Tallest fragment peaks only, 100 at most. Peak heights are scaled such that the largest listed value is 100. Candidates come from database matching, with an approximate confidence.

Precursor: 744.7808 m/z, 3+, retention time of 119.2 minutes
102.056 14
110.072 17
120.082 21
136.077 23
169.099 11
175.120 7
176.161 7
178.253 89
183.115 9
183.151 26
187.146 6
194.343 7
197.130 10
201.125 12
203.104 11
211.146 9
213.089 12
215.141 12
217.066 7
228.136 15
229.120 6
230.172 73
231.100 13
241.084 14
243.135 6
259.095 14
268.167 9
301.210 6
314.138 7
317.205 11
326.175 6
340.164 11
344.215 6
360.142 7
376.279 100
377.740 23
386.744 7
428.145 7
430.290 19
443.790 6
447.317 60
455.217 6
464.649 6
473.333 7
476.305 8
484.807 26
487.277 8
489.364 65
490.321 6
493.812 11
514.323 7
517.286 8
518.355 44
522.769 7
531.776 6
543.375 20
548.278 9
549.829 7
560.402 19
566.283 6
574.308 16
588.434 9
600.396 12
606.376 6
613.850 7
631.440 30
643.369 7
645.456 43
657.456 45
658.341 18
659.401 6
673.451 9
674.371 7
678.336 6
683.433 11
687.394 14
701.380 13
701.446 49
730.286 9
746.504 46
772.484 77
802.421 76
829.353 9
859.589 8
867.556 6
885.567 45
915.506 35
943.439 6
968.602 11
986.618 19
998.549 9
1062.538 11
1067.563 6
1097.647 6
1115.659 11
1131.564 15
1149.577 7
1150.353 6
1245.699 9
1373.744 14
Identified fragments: 376.279 = y1; 489.364 = y2; 588.434 = y3; 645.456 = y4; 746.504 = y5; 859.589 = y6; 317.205 = b1; 430.290 = b2; 543.375 = b3; 600.396 = b4; 701.446 = b5; 772.484 = b6; 885.567 = b7; 986.618 = b8; 1115.659 = b9; 1373.744 = b11; 683.433 = b5-18; 867.556 = b7-18; 968.602 = b8-18; 1097.647 = b9-18; 673.451 = a5; 360.142 = int. TEE; 102.056 = Imm-E; 230.172 = cleaved tag
First choice: (tmt)-SLLGTALTEEEITGVLK(tmt) (secure, 99%)
Molecular formula: C94[13C]8H176N20[15N]2O32
Matched intensity: 39%
Bonds covered: 15 of 16
From protein: Phenylalanine--tRNA ligase beta subunit (pheT, B8G0L9)
Precursor neutral mass: 2231.321 Da
Order not fixed by the main ion series: none

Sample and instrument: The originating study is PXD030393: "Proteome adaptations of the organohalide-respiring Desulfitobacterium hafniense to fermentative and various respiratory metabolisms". Organism of origin: Desulfitobacterium hafniense DCB-2. Conditions of this sample: strain: DCB-2; material: cells; extract: OFF-Gel peptide fraction; fraction: 01. Enzymatic digestion was performed using trypsin. The spectra come from Orbitrap Fusion Lumos, and fragmentation was by HCD.